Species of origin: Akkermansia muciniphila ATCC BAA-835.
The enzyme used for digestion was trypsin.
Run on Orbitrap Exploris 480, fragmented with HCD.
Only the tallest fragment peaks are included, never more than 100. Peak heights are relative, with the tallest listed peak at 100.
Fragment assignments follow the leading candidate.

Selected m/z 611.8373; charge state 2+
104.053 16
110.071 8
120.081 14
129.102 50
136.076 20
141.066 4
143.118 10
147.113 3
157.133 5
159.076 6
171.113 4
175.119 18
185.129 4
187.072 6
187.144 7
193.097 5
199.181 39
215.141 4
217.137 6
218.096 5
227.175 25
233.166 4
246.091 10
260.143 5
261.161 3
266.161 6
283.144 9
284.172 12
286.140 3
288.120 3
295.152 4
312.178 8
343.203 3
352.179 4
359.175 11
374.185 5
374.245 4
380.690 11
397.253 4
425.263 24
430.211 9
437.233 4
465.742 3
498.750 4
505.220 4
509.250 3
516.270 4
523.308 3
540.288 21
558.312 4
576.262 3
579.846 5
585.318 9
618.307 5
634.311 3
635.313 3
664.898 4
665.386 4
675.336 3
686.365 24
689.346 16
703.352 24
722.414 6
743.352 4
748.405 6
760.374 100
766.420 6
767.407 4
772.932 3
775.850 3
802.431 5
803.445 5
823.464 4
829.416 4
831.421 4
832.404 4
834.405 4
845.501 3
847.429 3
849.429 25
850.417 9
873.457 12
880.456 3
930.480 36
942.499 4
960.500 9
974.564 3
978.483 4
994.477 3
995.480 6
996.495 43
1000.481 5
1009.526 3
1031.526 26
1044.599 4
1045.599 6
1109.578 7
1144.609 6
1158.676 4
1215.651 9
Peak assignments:
104.053  immonium M
110.071  immonium H
120.081  immonium F
129.102  y1-H2O
136.076  immonium Y
147.113  y1
199.181  a2
227.175  b2
266.161  y2-H2O
284.172  y2
374.245  b3
397.253  y3
498.750  y8²⁺
585.318  y5
686.365  y6
831.421  y7-H2O
832.404  y7-NH3
849.429  y7
978.483  y8-H2O
996.495  y8
1109.578  y9
Proposed sequence: ILFYTGMIHK (99%)
Mods: none | Monoisotopic mass: 1221.6580 Da | Precursor mass error: +1.7 ppm | Explained intensity: 34% | Bond coverage: 8 of 9 | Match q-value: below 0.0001 | Protein: Elongation factor G (fusA, B2UMU2) | Species: Akkermansia muciniphila | Measured neutral mass: 1221.660 Da
Likely interfering peptide: MKNMIALTGIGYDIHR (3+, m/z 611.66): y1 175.119, b2 260.143, y2 312.178, b3 374.185, y3 425.263, y4 540.288, b5 618.307, b6 689.346, y5 703.352, y6 760.374, b7 802.431, y7 873.457, y8 930.480, b9 960.500, y9 1031.526, y10 1144.609, y11 1215.651